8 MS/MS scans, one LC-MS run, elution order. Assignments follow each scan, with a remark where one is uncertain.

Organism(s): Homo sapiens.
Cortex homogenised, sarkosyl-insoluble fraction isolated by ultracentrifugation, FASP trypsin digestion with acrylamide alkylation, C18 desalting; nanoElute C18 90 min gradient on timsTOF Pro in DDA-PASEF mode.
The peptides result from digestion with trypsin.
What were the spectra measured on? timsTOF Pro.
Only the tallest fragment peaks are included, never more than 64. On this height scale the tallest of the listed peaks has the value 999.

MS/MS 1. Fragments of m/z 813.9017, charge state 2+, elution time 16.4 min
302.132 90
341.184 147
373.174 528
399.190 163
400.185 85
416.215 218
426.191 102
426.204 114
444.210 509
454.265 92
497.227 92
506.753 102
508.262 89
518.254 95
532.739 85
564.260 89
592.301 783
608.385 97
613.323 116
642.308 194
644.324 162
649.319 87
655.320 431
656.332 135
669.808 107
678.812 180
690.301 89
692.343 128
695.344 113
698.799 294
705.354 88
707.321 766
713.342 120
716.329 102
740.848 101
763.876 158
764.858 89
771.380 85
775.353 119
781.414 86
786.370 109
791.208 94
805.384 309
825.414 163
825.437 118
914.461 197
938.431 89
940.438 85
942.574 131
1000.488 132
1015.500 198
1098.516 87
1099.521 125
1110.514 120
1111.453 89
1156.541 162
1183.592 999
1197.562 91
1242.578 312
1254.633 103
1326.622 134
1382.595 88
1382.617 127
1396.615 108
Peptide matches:
1. TAEAAPATGSKPDEPGK (prob. 99%)
Peak annotations:
1183.592 y12
592.301 y12++
373.174 b4
444.210 b5
805.384 precursor-NH3++
416.215 a5
1015.500 y10
914.461 y9
642.308 y6
341.184 internal KPD
1326.622 b14
713.342 b8
426.204 b5-H2O
695.344 b8-H2O
1254.633 y13
740.848 b16++
1197.562 b13
302.132 b3
508.262 y10++

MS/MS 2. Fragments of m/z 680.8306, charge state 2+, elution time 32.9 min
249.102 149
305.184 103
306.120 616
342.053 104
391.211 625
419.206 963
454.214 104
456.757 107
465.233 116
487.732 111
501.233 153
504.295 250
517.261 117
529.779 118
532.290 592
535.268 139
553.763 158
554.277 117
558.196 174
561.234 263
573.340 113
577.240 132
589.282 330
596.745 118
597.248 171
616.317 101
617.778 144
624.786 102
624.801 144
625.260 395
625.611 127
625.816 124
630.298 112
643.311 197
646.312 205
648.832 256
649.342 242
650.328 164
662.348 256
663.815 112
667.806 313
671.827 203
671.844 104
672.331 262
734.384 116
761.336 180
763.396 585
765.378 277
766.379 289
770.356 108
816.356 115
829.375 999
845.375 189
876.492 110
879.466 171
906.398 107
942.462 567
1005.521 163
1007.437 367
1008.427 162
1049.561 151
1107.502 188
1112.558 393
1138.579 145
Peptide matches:
1. [Glu->pyro-Glu]-EHGLIFM[Oxidation]ETSAK (prob. 60%)
Peak annotations:
829.375 y7
419.206 b4
391.211 a4
306.120 b3
532.290 b5
942.462 y8
1112.558 y10
765.378 y7-CH4SO
672.331 precursor-NH3++
648.832 precursor-CH4SO++
504.295 a5
671.827 precursor-H2O++
249.102 b2
535.268 y5
517.261 y5-H2O
305.184 y3
616.317 y11-H2O++

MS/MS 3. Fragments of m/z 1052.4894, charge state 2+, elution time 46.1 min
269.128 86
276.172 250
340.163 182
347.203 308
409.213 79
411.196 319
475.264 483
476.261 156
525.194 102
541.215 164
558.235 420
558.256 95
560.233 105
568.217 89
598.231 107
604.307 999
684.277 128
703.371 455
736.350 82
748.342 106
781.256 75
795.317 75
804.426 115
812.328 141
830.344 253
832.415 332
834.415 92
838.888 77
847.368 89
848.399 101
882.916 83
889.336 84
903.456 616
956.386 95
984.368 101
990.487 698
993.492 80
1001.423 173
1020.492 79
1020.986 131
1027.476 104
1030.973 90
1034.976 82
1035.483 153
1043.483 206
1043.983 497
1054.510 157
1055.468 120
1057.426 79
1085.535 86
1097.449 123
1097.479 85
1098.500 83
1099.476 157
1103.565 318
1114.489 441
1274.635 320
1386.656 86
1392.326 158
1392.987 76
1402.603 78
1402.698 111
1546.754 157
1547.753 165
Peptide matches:
1. [Formyl]-QQAAMGSQGNLSAEVEQATR (prob. 85%)
Peak annotations:
604.307 y5
990.487 y9
903.456 y8
1043.983 precursor-NH3++
475.264 y4
703.371 y6
1114.489 b11
558.235 b5
832.415 y7
1274.635 y12
1103.565 y10
347.203 y3
830.344 b8
276.172 y2
1043.483 precursor-H2O++
1001.423 b10
1547.753 y15 iso1
541.215 b5-NH3
1546.754 y15
812.328 b8-H2O
684.277 b7-H2O
1402.698 y13
598.231 b6-NH3
984.368 b10-NH3
1097.479 b11-NH3
736.350 y14-H2O++

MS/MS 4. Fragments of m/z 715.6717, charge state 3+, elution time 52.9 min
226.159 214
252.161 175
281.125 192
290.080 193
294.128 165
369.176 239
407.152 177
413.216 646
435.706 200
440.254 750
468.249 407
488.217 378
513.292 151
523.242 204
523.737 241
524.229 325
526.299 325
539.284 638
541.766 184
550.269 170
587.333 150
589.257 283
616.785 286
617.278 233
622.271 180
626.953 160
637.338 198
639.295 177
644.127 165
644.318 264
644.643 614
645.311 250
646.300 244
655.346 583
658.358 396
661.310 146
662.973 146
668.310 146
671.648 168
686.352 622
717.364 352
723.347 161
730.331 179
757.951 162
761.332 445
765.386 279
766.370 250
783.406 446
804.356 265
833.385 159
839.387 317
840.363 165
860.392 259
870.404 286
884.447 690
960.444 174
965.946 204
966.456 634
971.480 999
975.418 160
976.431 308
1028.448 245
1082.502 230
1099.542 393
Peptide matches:
1. DVAT[Dehydrated]VAFC[Propionamide]DAQSTQEIHEK (prob. 70%)
2. D[Dehydrated]VATVAFC[Propionamide]DAQSTQEIHEK (prob. 15%)
The site of the modification is ambiguous.
Peak annotations, taking the likeliest candidate:
971.480 y8
440.254 a5
884.447 y7
413.216 y3
539.284 b6
686.352 b7
655.346 y5
783.406 y6
468.249 b5
658.358 a7
1099.542 y9
526.299 y4
839.387 y14++
765.386 y6-H2O
860.392 b8
766.370 y6-NH3
1028.448 b10-H2O
369.176 b4
1082.502 y9-NH3
965.946 y17++
637.338 y5-H2O
290.080 internal C[Propionamide]D
541.766 y9-NH3++
730.331 y12++
550.269 y9++
975.418 b9

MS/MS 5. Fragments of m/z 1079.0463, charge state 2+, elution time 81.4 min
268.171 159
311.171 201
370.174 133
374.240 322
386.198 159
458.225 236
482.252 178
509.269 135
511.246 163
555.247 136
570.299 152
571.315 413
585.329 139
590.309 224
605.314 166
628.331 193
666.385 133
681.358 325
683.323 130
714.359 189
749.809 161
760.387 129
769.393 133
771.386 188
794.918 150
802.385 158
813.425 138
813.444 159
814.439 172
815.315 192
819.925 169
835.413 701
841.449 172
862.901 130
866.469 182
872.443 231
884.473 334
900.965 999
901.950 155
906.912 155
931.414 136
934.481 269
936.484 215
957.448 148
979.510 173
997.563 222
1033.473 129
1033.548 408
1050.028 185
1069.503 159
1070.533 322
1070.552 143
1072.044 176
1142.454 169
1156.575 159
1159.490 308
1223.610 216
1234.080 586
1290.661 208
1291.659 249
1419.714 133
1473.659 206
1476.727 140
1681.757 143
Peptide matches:
1. EAGVGPGLGEWAVVTGSTDGIGK (prob. 99%)
Peak annotations:
900.965 y19++
835.413 y9
1033.548 y11
681.358 b8
374.240 y4
1070.533 precursor-NH3++
934.481 y10
1291.659 y13 iso1
872.443 y18++
590.309 y6
1223.610 b13
1290.661 y13
311.171 internal GVGP
511.246 b6
1476.727 y15
1419.714 y14

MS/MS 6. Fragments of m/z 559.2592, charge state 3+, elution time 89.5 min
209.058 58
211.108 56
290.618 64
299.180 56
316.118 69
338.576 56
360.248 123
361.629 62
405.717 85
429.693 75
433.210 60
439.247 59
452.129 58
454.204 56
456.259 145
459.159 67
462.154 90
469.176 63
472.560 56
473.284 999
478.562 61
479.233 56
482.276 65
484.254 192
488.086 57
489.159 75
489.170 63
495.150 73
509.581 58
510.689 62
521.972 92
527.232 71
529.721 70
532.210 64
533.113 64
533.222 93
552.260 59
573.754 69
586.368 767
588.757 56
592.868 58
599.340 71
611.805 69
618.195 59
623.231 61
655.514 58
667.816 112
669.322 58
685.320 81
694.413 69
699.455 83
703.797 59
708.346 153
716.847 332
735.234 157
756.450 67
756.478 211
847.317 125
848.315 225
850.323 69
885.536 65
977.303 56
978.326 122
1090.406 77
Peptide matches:
1. DQPPNSVEGLLNALR plus an iron(III) ion in place of three protons (+52.911 Da), site not determined (prob. 40%)
Peak annotations:
473.284 y4
586.368 y5
716.847 y13++
756.478 y7
456.259 y4-NH3
699.455 y6
1090.406 b10

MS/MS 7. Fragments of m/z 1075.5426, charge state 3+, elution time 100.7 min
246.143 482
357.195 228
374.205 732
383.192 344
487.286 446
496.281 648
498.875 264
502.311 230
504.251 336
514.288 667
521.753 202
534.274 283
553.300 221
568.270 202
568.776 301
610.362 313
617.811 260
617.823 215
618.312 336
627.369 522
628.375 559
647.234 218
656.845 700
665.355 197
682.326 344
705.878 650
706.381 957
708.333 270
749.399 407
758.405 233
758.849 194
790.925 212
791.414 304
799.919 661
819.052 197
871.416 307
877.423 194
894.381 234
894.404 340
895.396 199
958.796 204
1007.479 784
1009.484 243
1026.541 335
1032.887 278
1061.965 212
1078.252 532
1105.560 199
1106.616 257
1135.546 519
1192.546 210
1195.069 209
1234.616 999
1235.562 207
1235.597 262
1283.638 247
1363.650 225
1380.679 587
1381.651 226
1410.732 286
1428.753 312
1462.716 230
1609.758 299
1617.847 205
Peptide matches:
1. EALSIIGDINTTTVSTPMPPPVDDSWLQVQ (prob. 90%)
Peak annotations:
374.205 y3
514.288 b5
496.281 b5-H2O
1380.679 y12
627.369 b6
246.143 y2
487.286 y4
383.192 b4-H2O
1026.541 b10
1428.753 b14
1410.732 b14-H2O
1283.638 y11
1363.650 y12-NH3

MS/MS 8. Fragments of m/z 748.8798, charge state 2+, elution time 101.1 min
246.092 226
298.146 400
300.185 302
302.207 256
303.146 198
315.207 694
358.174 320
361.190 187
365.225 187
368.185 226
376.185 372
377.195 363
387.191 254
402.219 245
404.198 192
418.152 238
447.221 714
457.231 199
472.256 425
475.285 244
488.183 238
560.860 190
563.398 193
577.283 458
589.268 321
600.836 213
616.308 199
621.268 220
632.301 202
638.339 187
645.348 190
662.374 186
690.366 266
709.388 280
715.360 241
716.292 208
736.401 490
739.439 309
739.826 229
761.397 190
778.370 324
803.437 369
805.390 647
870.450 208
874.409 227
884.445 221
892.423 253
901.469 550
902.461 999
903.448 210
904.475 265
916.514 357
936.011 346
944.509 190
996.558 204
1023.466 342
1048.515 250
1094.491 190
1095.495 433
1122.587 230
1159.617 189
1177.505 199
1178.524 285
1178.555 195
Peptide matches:
1. LAAC[Propionamide]FLDSMATLGL (prob. 99%)
Peak annotations:
902.461 y9-H2O
805.390 b7
577.283 b5
1023.466 b9
690.366 b6
302.207 y3
892.423 b8
874.409 b8-H2O
1094.491 b10
662.374 a6